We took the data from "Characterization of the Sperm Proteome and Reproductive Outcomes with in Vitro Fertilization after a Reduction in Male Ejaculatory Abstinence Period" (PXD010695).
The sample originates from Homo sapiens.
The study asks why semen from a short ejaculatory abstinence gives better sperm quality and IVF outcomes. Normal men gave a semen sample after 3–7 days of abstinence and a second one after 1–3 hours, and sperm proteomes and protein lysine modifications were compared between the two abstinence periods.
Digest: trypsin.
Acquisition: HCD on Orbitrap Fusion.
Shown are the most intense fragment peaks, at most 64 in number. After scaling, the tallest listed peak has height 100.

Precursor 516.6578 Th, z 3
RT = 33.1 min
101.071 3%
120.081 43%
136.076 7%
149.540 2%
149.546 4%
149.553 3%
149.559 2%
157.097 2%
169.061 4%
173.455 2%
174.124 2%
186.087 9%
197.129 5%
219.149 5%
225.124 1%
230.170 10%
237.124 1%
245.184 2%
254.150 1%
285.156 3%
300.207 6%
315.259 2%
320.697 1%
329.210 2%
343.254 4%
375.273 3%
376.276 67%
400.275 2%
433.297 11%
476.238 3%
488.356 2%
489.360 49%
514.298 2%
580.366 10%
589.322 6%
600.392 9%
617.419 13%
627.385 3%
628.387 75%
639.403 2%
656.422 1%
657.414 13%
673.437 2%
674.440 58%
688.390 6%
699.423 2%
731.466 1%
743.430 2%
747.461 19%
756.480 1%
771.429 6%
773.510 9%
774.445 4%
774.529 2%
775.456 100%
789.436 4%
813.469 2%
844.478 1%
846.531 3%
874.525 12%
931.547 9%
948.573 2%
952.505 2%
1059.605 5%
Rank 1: [TMT6plex]-IGDLFVGQLK[TMT6plex]
Confidence: 99%
Not ruled out: none
Mods: a TMT 6/10/11-plex tag on the N-terminus and a TMT 6/10/11-plex tag on K10
Molecular formula: C67[13C]8H124N14[15N]2O18
Precursor error: +1.7 ppm
Share of listed intensity explained: 81%
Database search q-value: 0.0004
Neutral mass: 1546.952 Da
Order not fixed by the main ion series: D3-L4
Peak assignments: 101.071 -> immonium Q, 120.081 -> immonium F, 157.097 -> internal VG, 186.087 -> internal GQ, 230.170 -> whole tag, 245.184 -> y(2)^2, 285.156 -> internal VGQ, 315.259 -> a(1), 329.210 -> y(4)-NH3^2, 343.254 -> b(1), 376.276 -> y(1), 400.275 -> b(2), 489.360 -> y(2), 600.392 -> y(3)-NH3, 617.419 -> y(3), 628.387 -> b(4), 657.414 -> y(4)-NH3, 674.440 -> y(4), 747.461 -> a(5), 756.480 -> y(5)-NH3, 773.510 -> y(5), 775.456 -> b(5), 846.531 -> a(6), 874.525 -> b(6), 931.547 -> b(7), 1059.605 -> b(8)